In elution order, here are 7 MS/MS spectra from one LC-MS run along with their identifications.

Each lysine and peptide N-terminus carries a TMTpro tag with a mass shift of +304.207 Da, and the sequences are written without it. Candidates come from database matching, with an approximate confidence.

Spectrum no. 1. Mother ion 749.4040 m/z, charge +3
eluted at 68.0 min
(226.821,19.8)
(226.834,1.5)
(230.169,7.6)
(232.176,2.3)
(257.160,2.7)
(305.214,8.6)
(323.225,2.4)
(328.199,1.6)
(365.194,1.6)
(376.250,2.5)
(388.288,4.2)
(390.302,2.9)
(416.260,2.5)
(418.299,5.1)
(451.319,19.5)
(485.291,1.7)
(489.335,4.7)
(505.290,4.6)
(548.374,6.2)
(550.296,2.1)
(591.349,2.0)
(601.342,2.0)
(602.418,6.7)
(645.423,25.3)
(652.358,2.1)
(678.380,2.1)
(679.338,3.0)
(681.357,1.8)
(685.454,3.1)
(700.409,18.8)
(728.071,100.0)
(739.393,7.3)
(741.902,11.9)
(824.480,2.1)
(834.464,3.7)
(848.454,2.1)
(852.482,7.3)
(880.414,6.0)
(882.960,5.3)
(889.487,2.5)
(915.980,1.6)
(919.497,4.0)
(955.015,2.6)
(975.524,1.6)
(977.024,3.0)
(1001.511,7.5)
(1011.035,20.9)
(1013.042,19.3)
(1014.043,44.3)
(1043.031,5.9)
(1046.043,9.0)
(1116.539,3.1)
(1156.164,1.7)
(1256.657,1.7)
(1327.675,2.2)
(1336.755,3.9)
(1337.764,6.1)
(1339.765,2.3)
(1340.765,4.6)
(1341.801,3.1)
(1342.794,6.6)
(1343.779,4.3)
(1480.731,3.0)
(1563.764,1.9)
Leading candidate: LALM(ox)PQRDWDVNAAAVR (fairly confident)
Monoisotopic mass: 2245.1962 Da | Neutral mass: 2245.190 Da
Marked peaks:
(226.821,19.8) ?
(226.834,1.5) ?
(230.169,7.6) ?
(232.176,2.3) ?
(257.160,2.7) y2-NH3
(305.214,8.6) cleaved tag
(323.225,2.4) ?
(328.199,1.6) y3-NH3
(365.194,1.6) ?
(376.250,2.5) ?
(388.288,4.2) ?
(390.302,2.9) a1
(416.260,2.5) y4
(418.299,5.1) b1
(451.319,19.5) ?
(485.291,1.7) ?
(489.335,4.7) b2
(505.290,4.6) ?
(548.374,6.2) ?
(550.296,2.1) ?
(591.349,2.0) ?
(601.342,2.0) y6
(602.418,6.7) b3
(645.423,25.3) ?
(652.358,2.1) ?
(678.380,2.1) ?
(679.338,3.0) ?
(681.357,1.8) ?
(685.454,3.1) b4-CH4SO
(700.409,18.8) y7
(728.071,100.0) precursor-CH4SO^3
(739.393,7.3) ?
(741.902,11.9) ?
(824.480,2.1) ?
(834.464,3.7) ?
(848.454,2.1) ?
(852.482,7.3) ?
(880.414,6.0) ?
(882.960,5.3) ?
(889.487,2.5) ?
(915.980,1.6) b13^2
(919.497,4.0) ?
(955.015,2.6) ?
(975.524,1.6) ?
(977.024,3.0) ?
(1001.511,7.5) y9
(1011.035,20.9) ?
(1013.042,19.3) ?
(1014.043,44.3) ?
(1043.031,5.9) ?
(1046.043,9.0) ?
(1116.539,3.1) y10
(1156.164,1.7) ?
(1256.657,1.7) ?
(1327.675,2.2) ?
(1336.755,3.9) ?
(1337.764,6.1) ?
(1339.765,2.3) ?
(1340.765,4.6) ?
(1341.801,3.1) ?
(1342.794,6.6) ?
(1343.779,4.3) ?
(1480.731,3.0) y13-NH3
(1563.764,1.9) ?
Likely co-fragmented peptide: AEFSLPPK/2 at m/z 748.95, with y1 451.319, b2 505.290, y2 548.374, y3 645.423, b3 652.358, b4 739.393, b5 852.482

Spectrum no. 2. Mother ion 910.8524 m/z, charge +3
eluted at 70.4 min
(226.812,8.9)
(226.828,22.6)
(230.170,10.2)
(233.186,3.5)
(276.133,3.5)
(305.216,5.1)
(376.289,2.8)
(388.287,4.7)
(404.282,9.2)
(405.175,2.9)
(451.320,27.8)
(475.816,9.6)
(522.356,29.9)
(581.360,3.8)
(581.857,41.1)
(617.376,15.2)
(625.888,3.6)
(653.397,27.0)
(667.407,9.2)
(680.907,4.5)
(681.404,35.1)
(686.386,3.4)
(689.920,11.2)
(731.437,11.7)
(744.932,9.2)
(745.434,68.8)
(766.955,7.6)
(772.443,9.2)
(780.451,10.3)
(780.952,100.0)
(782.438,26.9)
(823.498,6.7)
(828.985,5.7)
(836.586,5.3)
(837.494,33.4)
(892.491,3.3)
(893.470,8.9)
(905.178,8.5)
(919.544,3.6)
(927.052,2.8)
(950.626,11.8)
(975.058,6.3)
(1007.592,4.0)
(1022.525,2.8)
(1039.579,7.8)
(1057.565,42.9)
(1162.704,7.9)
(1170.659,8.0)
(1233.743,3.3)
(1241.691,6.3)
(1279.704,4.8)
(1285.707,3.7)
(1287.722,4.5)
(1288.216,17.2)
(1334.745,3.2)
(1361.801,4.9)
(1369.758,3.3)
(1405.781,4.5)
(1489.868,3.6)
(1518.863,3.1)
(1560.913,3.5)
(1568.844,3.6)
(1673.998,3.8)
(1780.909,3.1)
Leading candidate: VKNPDAQQAIFQEMAK (confident)
Monoisotopic mass: 2729.5356 Da | Neutral mass: 2729.535 Da
Marked peaks:
(226.812,8.9) ?
(226.828,22.6) ?
(230.170,10.2) ?
(233.186,3.5) ?
(276.133,3.5) int FQ
(305.216,5.1) cleaved tag
(376.289,2.8) a1
(388.287,4.7) ?
(404.282,9.2) b1
(405.175,2.9) int FQE
(451.320,27.8) y1
(475.816,9.6) b3^2
(522.356,29.9) y2
(581.360,3.8) ?
(581.857,41.1) b5^2
(617.376,15.2) b6^2
(625.888,3.6) ?
(653.397,27.0) y3
(667.407,9.2) ?
(680.907,4.5) ?
(681.404,35.1) b7^2
(686.386,3.4) ?
(689.920,11.2) ?
(731.437,11.7) ?
(744.932,9.2) ?
(745.434,68.8) b8^2
(766.955,7.6) ?
(772.443,9.2) b9-NH3^2
(780.451,10.3) ?
(780.952,100.0) b9^2
(782.438,26.9) y4
(823.498,6.7) ?
(828.985,5.7) b10-NH3^2
(836.586,5.3) b2
(837.494,33.4) b10^2
(892.491,3.3) y5-H2O
(893.470,8.9) y5-NH3
(905.178,8.5) precursor-NH3^3
(919.544,3.6) ?
(927.052,2.8) ?
(950.626,11.8) b3
(975.058,6.3) b12^2
(1007.592,4.0) ?
(1022.525,2.8) ?
(1039.579,7.8) b13^2
(1057.565,42.9) y6
(1162.704,7.9) b5
(1170.659,8.0) y7
(1233.743,3.3) b6
(1241.691,6.3) y8
(1279.704,4.8) ?
(1285.707,3.7) ?
(1287.722,4.5) ?
(1288.216,17.2) ?
(1334.745,3.2) ?
(1361.801,4.9) b7
(1369.758,3.3) ?
(1405.781,4.5) ?
(1489.868,3.6) b8
(1518.863,3.1) ?
(1560.913,3.5) ?
(1568.844,3.6) y11
(1673.998,3.8) ?
(1780.909,3.1) y13

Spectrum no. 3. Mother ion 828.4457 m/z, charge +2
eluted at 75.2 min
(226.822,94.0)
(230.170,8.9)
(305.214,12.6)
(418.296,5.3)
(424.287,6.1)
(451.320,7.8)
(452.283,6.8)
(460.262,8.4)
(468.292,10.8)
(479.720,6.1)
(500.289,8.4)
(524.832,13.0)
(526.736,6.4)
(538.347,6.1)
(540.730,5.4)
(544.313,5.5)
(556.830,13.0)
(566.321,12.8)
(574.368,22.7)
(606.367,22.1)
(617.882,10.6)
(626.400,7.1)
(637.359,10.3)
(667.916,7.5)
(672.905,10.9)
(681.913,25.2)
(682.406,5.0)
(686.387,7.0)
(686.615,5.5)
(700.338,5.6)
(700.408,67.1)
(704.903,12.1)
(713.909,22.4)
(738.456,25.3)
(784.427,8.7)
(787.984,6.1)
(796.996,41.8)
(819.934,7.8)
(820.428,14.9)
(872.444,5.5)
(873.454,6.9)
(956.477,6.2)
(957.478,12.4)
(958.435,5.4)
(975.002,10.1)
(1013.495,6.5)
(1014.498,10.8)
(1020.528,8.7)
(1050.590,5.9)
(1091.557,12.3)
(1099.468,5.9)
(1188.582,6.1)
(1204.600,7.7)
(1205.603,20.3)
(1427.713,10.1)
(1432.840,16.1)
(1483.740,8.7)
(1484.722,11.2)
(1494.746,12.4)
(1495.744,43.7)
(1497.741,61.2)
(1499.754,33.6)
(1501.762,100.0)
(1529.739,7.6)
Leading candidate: FNAFGDGVAQLGR (fairly confident)
Monoisotopic mass: 1654.8752 Da | Neutral mass: 1654.877 Da
Marked peaks:
(226.822,94.0) ?
(230.170,8.9) ?
(305.214,12.6) cleaved tag
(418.296,5.3) ?
(424.287,6.1) a1
(451.320,7.8) ?
(452.283,6.8) b1
(460.262,8.4) ?
(468.292,10.8) ?
(479.720,6.1) ?
(500.289,8.4) ?
(524.832,13.0) ?
(526.736,6.4) ?
(538.347,6.1) ?
(540.730,5.4) ?
(544.313,5.5) y5
(556.830,13.0) ?
(566.321,12.8) b2
(574.368,22.7) ?
(606.367,22.1) ?
(617.882,10.6) ?
(626.400,7.1) ?
(637.359,10.3) b3
(667.916,7.5) ?
(672.905,10.9) ?
(681.913,25.2) ?
(682.406,5.0) ?
(686.387,7.0) ?
(686.615,5.5) ?
(700.338,5.6) ?
(700.408,67.1) y7
(704.903,12.1) ?
(713.909,22.4) ?
(738.456,25.3) ?
(784.427,8.7) b4
(787.984,6.1) ?
(796.996,41.8) ?
(819.934,7.8) precursor-NH3^2
(820.428,14.9) precursor-NH3^2 isotope
(872.444,5.5) y9
(873.454,6.9) ?
(956.477,6.2) b6
(957.478,12.4) ?
(958.435,5.4) ?
(975.002,10.1) ?
(1013.495,6.5) b7
(1014.498,10.8) ?
(1020.528,8.7) ?
(1050.590,5.9) ?
(1091.557,12.3) ?
(1099.468,5.9) ?
(1188.582,6.1) ?
(1204.600,7.7) y12
(1205.603,20.3) ?
(1427.713,10.1) ?
(1432.840,16.1) ?
(1483.740,8.7) ?
(1484.722,11.2) ?
(1494.746,12.4) ?
(1495.744,43.7) ?
(1497.741,61.2) ?
(1499.754,33.6) ?
(1501.762,100.0) ?
(1529.739,7.6) ?

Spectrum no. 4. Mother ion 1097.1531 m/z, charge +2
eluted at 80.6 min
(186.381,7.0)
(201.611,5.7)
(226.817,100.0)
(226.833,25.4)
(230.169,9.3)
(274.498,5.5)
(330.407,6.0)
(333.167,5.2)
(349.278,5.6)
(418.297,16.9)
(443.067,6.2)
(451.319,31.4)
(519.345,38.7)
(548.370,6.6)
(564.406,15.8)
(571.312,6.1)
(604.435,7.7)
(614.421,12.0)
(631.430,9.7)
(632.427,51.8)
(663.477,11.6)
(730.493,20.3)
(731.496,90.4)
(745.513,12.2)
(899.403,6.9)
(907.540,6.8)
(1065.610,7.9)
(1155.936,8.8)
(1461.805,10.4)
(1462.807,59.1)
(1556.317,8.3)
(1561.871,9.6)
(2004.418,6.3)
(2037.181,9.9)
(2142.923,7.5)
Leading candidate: LTIVPAQTSAEDVLK (confident)
Monoisotopic mass: 2192.2913 Da | Neutral mass: 2192.292 Da
Marked peaks:
(186.381,7.0) ?
(201.611,5.7) ?
(226.817,100.0) ?
(226.833,25.4) ?
(230.169,9.3) ?
(274.498,5.5) ?
(330.407,6.0) ?
(333.167,5.2) ?
(349.278,5.6) ?
(418.297,16.9) b1
(443.067,6.2) ?
(451.319,31.4) y1
(519.345,38.7) b2
(548.370,6.6) ?
(564.406,15.8) y2
(571.312,6.1) ?
(604.435,7.7) a3
(614.421,12.0) b3-H2O
(631.430,9.7) ?
(632.427,51.8) b3
(663.477,11.6) y3
(730.493,20.3) ?
(731.496,90.4) b4
(745.513,12.2) ?
(899.403,6.9) ?
(907.540,6.8) y5
(1065.610,7.9) y7
(1155.936,8.8) ?
(1461.805,10.4) ?
(1462.807,59.1) y11
(1556.317,8.3) ?
(1561.871,9.6) y12
(2004.418,6.3) ?
(2037.181,9.9) ?
(2142.923,7.5) ?

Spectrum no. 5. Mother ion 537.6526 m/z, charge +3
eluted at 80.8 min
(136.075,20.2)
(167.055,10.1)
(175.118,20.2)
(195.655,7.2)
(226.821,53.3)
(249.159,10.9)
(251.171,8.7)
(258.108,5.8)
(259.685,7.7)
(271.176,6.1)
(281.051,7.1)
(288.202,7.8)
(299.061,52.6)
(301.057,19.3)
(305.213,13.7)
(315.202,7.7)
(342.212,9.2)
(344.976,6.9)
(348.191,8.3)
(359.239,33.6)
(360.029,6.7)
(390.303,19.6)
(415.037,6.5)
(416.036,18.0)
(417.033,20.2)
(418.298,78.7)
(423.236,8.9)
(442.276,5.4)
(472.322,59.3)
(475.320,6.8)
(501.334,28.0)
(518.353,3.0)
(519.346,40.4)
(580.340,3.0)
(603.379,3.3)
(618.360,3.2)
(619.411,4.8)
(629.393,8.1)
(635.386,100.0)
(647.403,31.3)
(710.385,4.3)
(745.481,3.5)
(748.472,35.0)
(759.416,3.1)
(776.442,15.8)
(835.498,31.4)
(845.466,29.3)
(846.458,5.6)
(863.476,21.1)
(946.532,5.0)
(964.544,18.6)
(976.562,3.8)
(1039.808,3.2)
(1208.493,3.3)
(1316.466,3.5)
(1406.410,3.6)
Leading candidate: ITQESLYLALR (confident)
Monoisotopic mass: 1609.9364 Da | Neutral mass: 1609.936 Da
Marked peaks:
(136.075,20.2) imm. Y
(167.055,10.1) ?
(175.118,20.2) y1
(195.655,7.2) ?
(226.821,53.3) ?
(249.159,10.9) ?
(251.171,8.7) ?
(258.108,5.8) int QE
(259.685,7.7) ?
(271.176,6.1) y2-NH3
(281.051,7.1) ?
(288.202,7.8) y2
(299.061,52.6) ?
(301.057,19.3) ?
(305.213,13.7) cleaved tag
(315.202,7.7) ?
(342.212,9.2) y3-NH3
(344.976,6.9) ?
(348.191,8.3) int YLA
(359.239,33.6) y3
(360.029,6.7) ?
(390.303,19.6) a1
(415.037,6.5) ?
(416.036,18.0) ?
(417.033,20.2) ?
(418.298,78.7) b1
(423.236,8.9) ?
(442.276,5.4) ?
(472.322,59.3) y4
(475.320,6.8) ?
(501.334,28.0) b2-H2O
(518.353,3.0) ?
(519.346,40.4) b2
(580.340,3.0) ?
(603.379,3.3) ?
(618.360,3.2) y5-NH3
(619.411,4.8) a3
(629.393,8.1) b3-H2O
(635.386,100.0) y5
(647.403,31.3) b3
(710.385,4.3) ?
(745.481,3.5) ?
(748.472,35.0) y6
(759.416,3.1) b4-NH3
(776.442,15.8) b4
(835.498,31.4) y7
(845.466,29.3) b5-H2O
(846.458,5.6) b5-NH3
(863.476,21.1) b5
(946.532,5.0) y8-H2O
(964.544,18.6) y8
(976.562,3.8) b6
(1039.808,3.2) ?
(1208.493,3.3) ?
(1316.466,3.5) ?
(1406.410,3.6) ?

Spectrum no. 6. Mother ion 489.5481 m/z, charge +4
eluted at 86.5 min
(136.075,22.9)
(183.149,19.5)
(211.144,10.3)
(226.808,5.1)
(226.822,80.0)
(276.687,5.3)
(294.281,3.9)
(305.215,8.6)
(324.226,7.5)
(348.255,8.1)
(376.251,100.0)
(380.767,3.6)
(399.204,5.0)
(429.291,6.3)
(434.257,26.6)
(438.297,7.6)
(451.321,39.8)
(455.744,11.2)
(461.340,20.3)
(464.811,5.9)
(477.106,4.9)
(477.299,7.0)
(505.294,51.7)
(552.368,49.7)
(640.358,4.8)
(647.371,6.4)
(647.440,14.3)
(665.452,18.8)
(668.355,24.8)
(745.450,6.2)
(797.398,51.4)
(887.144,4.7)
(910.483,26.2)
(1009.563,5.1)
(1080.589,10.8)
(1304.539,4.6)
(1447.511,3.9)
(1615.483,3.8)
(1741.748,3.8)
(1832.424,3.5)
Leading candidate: EAYELVAPILTK (confident)
Monoisotopic mass: 1954.1636 Da | Neutral mass: 1954.163 Da
Marked peaks:
(136.075,22.9) imm. Y
(183.149,19.5) int PI-CO
(211.144,10.3) int PI
(226.808,5.1) ?
(226.822,80.0) ?
(276.687,5.3) y2^2
(294.281,3.9) ?
(305.215,8.6) cleaved tag
(324.226,7.5) y3-H2O^2
(348.255,8.1) ?
(376.251,100.0) ?
(380.767,3.6) y4-H2O^2
(399.204,5.0) ?
(429.291,6.3) y5-H2O^2
(434.257,26.6) b1
(438.297,7.6) y5^2
(451.321,39.8) y1
(455.744,11.2) ?
(461.340,20.3) ?
(464.811,5.9) y6-H2O^2
(477.106,4.9) ?
(477.299,7.0) a2
(505.294,51.7) b2
(552.368,49.7) y2
(640.358,4.8) a3
(647.371,6.4) ?
(647.440,14.3) y3-H2O
(665.452,18.8) y3
(668.355,24.8) b3
(745.450,6.2) ?
(797.398,51.4) b4
(887.144,4.7) ?
(910.483,26.2) b5
(1009.563,5.1) ?
(1080.589,10.8) b7
(1304.539,4.6) ?
(1447.511,3.9) ?
(1615.483,3.8) ?
(1741.748,3.8) ?
(1832.424,3.5) ?

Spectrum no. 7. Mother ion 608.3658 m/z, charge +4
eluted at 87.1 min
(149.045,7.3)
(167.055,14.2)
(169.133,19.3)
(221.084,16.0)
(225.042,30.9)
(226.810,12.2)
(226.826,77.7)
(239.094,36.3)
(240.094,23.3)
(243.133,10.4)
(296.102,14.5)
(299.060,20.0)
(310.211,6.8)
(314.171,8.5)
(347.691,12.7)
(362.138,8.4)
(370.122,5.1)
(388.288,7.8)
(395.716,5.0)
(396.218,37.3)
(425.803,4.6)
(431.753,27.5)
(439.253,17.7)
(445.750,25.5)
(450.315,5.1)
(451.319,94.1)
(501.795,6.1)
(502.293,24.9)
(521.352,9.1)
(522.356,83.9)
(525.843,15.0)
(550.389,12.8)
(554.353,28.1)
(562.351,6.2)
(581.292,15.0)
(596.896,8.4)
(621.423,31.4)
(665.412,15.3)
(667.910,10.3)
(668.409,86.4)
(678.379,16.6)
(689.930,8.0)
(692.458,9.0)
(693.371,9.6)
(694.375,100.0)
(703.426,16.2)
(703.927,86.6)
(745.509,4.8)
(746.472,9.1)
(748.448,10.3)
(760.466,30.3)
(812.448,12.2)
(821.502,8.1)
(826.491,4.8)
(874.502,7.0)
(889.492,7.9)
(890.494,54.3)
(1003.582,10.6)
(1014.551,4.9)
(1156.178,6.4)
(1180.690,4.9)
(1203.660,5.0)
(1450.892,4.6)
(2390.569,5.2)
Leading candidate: KLAEGLDALVM(ox)DVK (confident)
Monoisotopic mass: 2429.4385 Da | Neutral mass: 2429.434 Da
Marked peaks:
(149.045,7.3) ?
(167.055,14.2) ?
(169.133,19.3) ?
(221.084,16.0) ?
(225.042,30.9) ?
(226.810,12.2) ?
(226.826,77.7) ?
(239.094,36.3) ?
(240.094,23.3) ?
(243.133,10.4) ?
(296.102,14.5) ?
(299.060,20.0) ?
(310.211,6.8) ?
(314.171,8.5) int LAE
(347.691,12.7) ?
(362.138,8.4) int VM(ox)D
(370.122,5.1) ?
(388.288,7.8) ?
(395.716,5.0) ?
(396.218,37.3) ?
(425.803,4.6) b2^2
(431.753,27.5) ?
(439.253,17.7) ?
(445.750,25.5) ?
(450.315,5.1) ?
(451.319,94.1) y1
(501.795,6.1) ?
(502.293,24.9) ?
(521.352,9.1) ?
(522.356,83.9) ?
(525.843,15.0) b4^2
(550.389,12.8) y2
(554.353,28.1) b5^2
(562.351,6.2) ?
(581.292,15.0) ?
(596.896,8.4) ?
(621.423,31.4) ?
(665.412,15.3) y3
(667.910,10.3) ?
(668.409,86.4) b7^2
(678.379,16.6) ?
(689.930,8.0) ?
(692.458,9.0) ?
(693.371,9.6) ?
(694.375,100.0) ?
(703.426,16.2) ?
(703.927,86.6) b8^2
(745.509,4.8) ?
(746.472,9.1) ?
(748.448,10.3) y4-CH4SO
(760.466,30.3) b9^2
(812.448,12.2) y4
(821.502,8.1) ?
(826.491,4.8) ?
(874.502,7.0) ?
(889.492,7.9) ?
(890.494,54.3) ?
(1003.582,10.6) ?
(1014.551,4.9) ?
(1156.178,6.4) ?
(1180.690,4.9) ?
(1203.660,5.0) ?
(1450.892,4.6) ?
(2390.569,5.2) ?
Likely co-fragmented peptide: EM(ox)LPVLEAVAK/3 at m/z 608.70, with y2 522.356, b2 581.292, y3 621.423, y4 692.458, b3 694.375, y5 821.502, b5 890.494, b6 1003.582, b8 1203.660

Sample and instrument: Protein digestion was performed with trypsin. Source instrument: Orbitrap Fusion Lumos.